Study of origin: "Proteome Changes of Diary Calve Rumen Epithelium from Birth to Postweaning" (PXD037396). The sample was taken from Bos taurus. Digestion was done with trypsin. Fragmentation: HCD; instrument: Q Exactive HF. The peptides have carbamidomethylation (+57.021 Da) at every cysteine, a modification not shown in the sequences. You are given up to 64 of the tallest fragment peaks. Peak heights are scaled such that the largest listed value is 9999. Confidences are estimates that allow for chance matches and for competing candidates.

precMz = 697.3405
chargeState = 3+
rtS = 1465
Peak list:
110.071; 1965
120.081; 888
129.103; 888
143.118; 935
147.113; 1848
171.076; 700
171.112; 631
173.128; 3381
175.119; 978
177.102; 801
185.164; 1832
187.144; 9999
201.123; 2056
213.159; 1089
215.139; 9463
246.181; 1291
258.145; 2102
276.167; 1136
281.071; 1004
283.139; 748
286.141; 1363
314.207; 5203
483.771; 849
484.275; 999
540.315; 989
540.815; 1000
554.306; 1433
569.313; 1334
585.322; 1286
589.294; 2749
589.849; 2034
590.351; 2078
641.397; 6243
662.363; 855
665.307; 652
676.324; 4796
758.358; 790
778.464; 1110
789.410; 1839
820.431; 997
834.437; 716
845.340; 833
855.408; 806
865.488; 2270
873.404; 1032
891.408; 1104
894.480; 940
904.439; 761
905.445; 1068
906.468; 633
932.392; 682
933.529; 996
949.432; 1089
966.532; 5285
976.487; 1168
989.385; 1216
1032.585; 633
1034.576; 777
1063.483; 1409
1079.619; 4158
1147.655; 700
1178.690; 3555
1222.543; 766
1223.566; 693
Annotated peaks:
676.32 → y6
589.29 → y5
258.15 → b2
789.41 → y7
1063.48 → y9
585.32 → b5
276.17 → y2
949.43 → y8
175.12 → y1
Leading candidate: KEDIVLNSQNCISPSETR
Assignment confidence: 0.99
Modifications: only the fixed ones
Chemical formula: C85H144N26O33S
Bond coverage: 9 of 17
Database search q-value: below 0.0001
Measured neutral mass: 2089.000 Da
Residues the ladder does not order: K1-E2, D3-V5, L6-Q9, P14-E16
Probably mixed in: TIVITSHPGQIVK (2+), giving y1 147.11, b2 215.14, y2 246.18, b3 314.21, y6 641.40, y8 865.49, y9 966.53, y10 1079.62, y11 1178.69